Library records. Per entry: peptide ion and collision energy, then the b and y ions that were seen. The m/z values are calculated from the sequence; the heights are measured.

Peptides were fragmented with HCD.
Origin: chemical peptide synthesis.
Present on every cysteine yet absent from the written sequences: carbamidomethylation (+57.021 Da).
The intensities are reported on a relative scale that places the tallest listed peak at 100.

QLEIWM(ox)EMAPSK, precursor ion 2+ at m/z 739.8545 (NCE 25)
[147.113, 3] "y1" | [242.150, 25] "b2" | [331.198, 24] "y3" | [371.193, 36] "b3" | [402.235, 5] "y4" |
[484.277, 6] "b4" | [498.220, 5] "y8++" | [554.762, 5] "y9++" | [809.353, 61] "y7" | [995.432, 100] "y8" |
[1108.517, 33] "y9" | [1237.559, 44] "y10"

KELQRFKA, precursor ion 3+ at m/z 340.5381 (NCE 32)
[218.150, 19] "y2" | [325.193, 8] "y5++" | [328.198, 8] "b5++" | [365.218, 10] "y3" | [381.735, 25] "y6++" |
[401.732, 33] "b6++" | [446.256, 10] "y7++" | [499.287, 12] "b4" | [521.319, 38] "y4" | [649.378, 100] "y5" |
[762.462, 17] "y6" | [802.457, 38] "b6"

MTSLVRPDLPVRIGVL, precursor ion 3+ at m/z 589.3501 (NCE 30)
[132.102, 6] "y1" | [233.095, 14] "b2" | [377.253, 5] "y7++" | [617.885, 3] "y11++" | [656.445, 2] "y6" |
[667.419, 16] "y12++" | [723.961, 11] "y13++" | [753.498, 7] "y7" | [767.477, 100] "y14++" | [818.001, 57] "y15++" |
[866.582, 7] "y8" | [900.461, 2] "b8" | [1013.545, 1] "b9" | [1078.662, 3] "y10"

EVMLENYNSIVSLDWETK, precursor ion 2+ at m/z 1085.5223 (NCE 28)
[147.113, 5] "y1" | [229.118, 35] "b2" | [248.160, 17] "y2" | [360.159, 51] "b3" | [377.203, 13] "y3" |
[473.243, 17] "b4" | [563.282, 33] "y4" | [602.285, 16] "b5" | [678.309, 49] "y5" | [716.328, 10] "b6" |
[791.393, 19] "y6" | [878.425, 100] "y7" | [905.947, 2] "y15++" | [971.467, 8] "y16++" | [977.494, 67] "y8" |
[993.435, 4] "b8" | [1080.467, 7] "b9" | [1090.578, 21] "y9" | [1177.610, 34] "y10" | [1193.551, 7] "b10" |
[1291.653, 52] "y11" | [1379.651, 1] "b12" | [1454.716, 21] "y12" | [1568.759, 23] "y13" | [1697.802, 13] "y14"

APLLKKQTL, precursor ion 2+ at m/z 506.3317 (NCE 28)
[132.102, 3] "y1" | [169.097, 18] "b2" | [233.150, 13] "y2" | [282.181, 13] "b3" | [361.208, 2] "y3" |
[365.745, 2] "y6++" | [390.261, 3] "b7++" | [395.265, 9] "b4" | [422.287, 14] "y7++" | [440.784, 13] "b8++" |
[470.813, 100] "y8++" | [489.303, 11] "y4" | [617.398, 21] "y5" | [651.455, 3] "b6" | [730.482, 28] "y6" |
[779.514, 9] "b7" | [843.566, 27] "y7" | [940.619, 4] "y8"

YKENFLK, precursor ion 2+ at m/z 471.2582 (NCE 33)
[147.113, 49] "y1" | [260.197, 24] "y2" | [261.158, 2] "y4++" | [268.129, 2] "b4++" | [292.166, 13] "b2" |
[389.727, 27] "y6++" | [407.265, 14] "y3" | [421.208, 7] "b3" | [521.308, 20] "y4" | [535.251, 4] "b4" |
[650.351, 100] "y5" | [682.320, 9] "b5" | [778.446, 47] "y6" | [795.404, 4] "b6"

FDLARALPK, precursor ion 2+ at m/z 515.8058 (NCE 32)
[147.113, 10] "y1" | [244.166, 80] "y2" | [263.103, 16] "b2" | [337.685, 3] "b6++" | [357.250, 2] "y3" |
[376.187, 3] "b3" | [384.758, 35] "y7++" | [394.227, 3] "b7++" | [428.287, 1] "y4" | [442.272, 7] "y8++" |
[584.388, 4] "y5" | [603.325, 6] "b5" | [655.425, 17] "y6" | [674.362, 21] "b6" | [768.509, 24] "y7" |
[787.446, 100] "b7" | [883.536, 22] "y8"

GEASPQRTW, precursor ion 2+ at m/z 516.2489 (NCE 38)
[187.071, 59] "b2" | [205.097, 5] "y1" | [258.108, 18] "b3" | [306.145, 3] "y2" | [344.182, 35] "y5++" |
[345.140, 4] "b4" | [387.698, 2] "y6++" | [414.204, 3] "b8++" | [462.246, 10] "y3" | [590.305, 20] "y4" |
[687.357, 100] "y5" | [726.353, 2] "b7" | [774.389, 34] "y6" | [845.426, 35] "y7"

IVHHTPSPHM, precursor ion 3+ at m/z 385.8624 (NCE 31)
[150.058, 52] "y1" | [213.160, 13] "b2" | [244.142, 9] "b4++" | [284.631, 20] "y5++" | [287.117, 74] "y2" |
[294.666, 11] "b5++" | [350.219, 29] "b3" | [384.170, 100] "y3" | [386.709, 11] "b7++" | [403.684, 27] "y7++" |
[471.202, 21] "y4" | [472.214, 47] "y8++" | [487.278, 18] "b4" | [521.748, 15] "y9++" | [568.255, 70] "y5" |
[588.325, 10] "b5" | [669.302, 35] "y6" | [806.361, 43] "y7"

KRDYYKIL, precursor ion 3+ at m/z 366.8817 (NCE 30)
[132.102, 100] "y1" | [200.619, 21] "b3++" | [245.186, 12] "y2" | [282.150, 3] "b4++" | [285.203, 3] "b2" |
[363.682, 9] "b5++" | [373.281, 21] "y3" | [400.230, 18] "b3" | [427.730, 48] "b6++" | [484.272, 24] "b7++" |
[485.771, 9] "y7++" | [536.344, 9] "y4" | [563.294, 9] "b4" | [726.357, 85] "b5" | [854.452, 21] "b6"

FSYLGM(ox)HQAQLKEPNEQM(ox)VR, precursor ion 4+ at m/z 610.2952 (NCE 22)
[235.108, 27] "b2" | [398.171, 11] "b3" | [445.213, 3] "y7++" | [511.255, 5] "b4" | [549.281, 3] "y4" |
[573.782, 3] "y9++" | [575.290, 5] "y14+++" | [624.301, 5] "y15+++" | [630.324, 3] "y10++" | [643.309, 62] "y16+++" |
[681.003, 43] "y17+++" | [694.354, 3] "y11++" | [729.872, 5] "y12++" | [735.358, 100] "y18+++" | [764.368, 57] "y19+++" |
[889.420, 3] "y7"

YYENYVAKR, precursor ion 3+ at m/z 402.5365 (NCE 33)
[175.119, 93] "y1" | [237.163, 3] "y4++" | [303.214, 18] "y2" | [318.695, 7] "y5++" | [327.134, 8] "b2" |
[374.251, 100] "y3" | [375.716, 11] "y6++" | [440.238, 8] "y7++" | [473.319, 73] "y4" | [521.769, 8] "y8++" |
[570.219, 5] "b4" | [636.383, 49] "y5" | [750.426, 66] "y6" | [879.468, 25] "y7"

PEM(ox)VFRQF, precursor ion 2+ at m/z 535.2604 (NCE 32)
[166.086, 51] "y1" | [227.103, 94] "b2" | [294.145, 11] "y2" | [374.138, 48] "b3" | [388.692, 8] "b6++" |
[450.246, 30] "y3" | [452.721, 15] "b7++" | [473.206, 6] "b4" | [597.314, 99] "y4" | [696.383, 89] "y5" |
[843.418, 100] "y6" | [972.461, 83] "y7"